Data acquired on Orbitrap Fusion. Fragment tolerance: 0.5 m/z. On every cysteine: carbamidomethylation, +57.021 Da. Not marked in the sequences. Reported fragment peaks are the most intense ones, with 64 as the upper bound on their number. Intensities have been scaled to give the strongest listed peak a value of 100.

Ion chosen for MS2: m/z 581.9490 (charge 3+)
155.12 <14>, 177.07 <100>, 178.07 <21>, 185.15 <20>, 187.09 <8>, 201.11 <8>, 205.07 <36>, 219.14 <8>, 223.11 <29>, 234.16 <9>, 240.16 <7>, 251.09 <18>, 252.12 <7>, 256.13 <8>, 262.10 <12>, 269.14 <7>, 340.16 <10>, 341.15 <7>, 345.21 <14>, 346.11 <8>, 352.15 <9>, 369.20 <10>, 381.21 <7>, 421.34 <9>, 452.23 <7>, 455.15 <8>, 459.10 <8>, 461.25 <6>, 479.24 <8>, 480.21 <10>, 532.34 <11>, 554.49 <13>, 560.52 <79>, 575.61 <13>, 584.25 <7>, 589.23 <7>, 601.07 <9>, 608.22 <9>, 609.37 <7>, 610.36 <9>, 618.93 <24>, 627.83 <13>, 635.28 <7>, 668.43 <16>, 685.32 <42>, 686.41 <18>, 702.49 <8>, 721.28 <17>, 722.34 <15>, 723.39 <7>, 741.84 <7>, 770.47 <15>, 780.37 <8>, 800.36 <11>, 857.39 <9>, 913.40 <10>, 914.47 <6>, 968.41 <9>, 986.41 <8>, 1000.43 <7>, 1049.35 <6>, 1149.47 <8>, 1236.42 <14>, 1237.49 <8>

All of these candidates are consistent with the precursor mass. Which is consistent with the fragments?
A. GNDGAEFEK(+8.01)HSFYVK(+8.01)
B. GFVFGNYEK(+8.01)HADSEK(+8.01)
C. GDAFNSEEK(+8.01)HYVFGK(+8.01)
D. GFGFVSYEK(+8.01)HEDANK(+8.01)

Option: D; peptide: GFGFVSYEK(+8.01)HEDANK(+8.01). Tally of matched b and y ions: 2 for A, 8 for B, 3 for C and 18 for D.

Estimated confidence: 99%
Marked peaks:
y1: 155.12
a2: 177.07
b2-H2O: 187.09
b2: 205.07
a3: 234.16
y2-H2O: 251.09
b3: 262.10
y2: 269.14
y3: 340.16
a4: 381.21
y4: 455.15
a5: 480.21
y5: 584.25
y10²⁺: 618.93
y11²⁺: 668.43
y6: 721.28
y12²⁺: 741.84
y13²⁺: 770.47
y7: 857.39
y8-H2O: 968.41
y8: 986.41
y9: 1149.47
y10: 1236.42
y10 isotope: 1237.49